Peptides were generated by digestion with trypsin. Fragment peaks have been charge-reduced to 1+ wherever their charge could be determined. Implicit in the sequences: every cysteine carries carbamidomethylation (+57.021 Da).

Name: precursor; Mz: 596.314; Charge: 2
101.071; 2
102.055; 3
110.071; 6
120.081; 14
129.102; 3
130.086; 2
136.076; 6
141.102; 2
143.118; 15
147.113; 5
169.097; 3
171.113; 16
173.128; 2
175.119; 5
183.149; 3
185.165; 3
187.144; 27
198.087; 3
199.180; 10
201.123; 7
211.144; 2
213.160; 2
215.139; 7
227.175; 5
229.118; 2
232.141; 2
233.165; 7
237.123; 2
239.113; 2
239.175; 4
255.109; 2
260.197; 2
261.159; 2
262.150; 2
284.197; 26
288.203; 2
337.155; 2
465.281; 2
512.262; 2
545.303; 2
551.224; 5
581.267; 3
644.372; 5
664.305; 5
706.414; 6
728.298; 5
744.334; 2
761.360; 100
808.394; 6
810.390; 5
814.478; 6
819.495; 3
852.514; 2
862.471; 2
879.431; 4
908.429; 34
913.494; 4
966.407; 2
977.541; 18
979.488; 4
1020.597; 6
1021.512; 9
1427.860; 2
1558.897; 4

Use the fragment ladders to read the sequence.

For the precursor at m/z 596.314 in charge state 2+, the neutral mass is 1190.613 Da.

y series from the C-terminal end, starting value H2O + H+ (19.018):
y1 175.119: +156.101 = R
y2 262.150: +87.031 = S
y4 551.224: +289.074 = a gap that could be C(+57.02) + E
y5 664.305: +113.081 = L/I
y6 761.360: +97.055 = P
y7 908.429: +147.069 = F
y8 1021.512: +113.083 = L/I
Step from the final y ion to the whole peptide (MH+): 170.11 = a gap that could be A + V, or G + L/I

The b series is read from the N-terminus and starts from a proton (1.007):
b2 171.113: +170.106 = a gap that could be A + V, or G + L/I
b3 284.197: +113.084 = L/I

These singly charged ions give only part of the sequence: {170.106}LFPL{289.074}SR. Mass does not tell L from I, so L stands for either.

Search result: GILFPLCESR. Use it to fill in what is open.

The gap of 170.106 is GI, calculated 170.106.
The gap of 289.074 is C(+57.02)E, calculated 289.073.
Peptide mass: 1190.612 Da (calculated).

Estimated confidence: 99%
Fragment assignments: 102.055 -> immonium E; 120.081 -> immonium F; 143.118 -> a2; 171.113 -> b2; 175.119 -> y1; 183.149 -> internal-PL-CO; 199.180 -> internal-IL-CO; 211.144 -> internal-PL; 227.175 -> internal-IL; 233.165 -> internal-LF-CO; 261.159 -> internal-LF; 262.150 -> y2; 284.197 -> b3; 551.224 -> y4; 664.305 -> y5; 744.334 -> y6-NH3; 761.360 -> y6; 908.429 -> y7; 1021.512 -> y8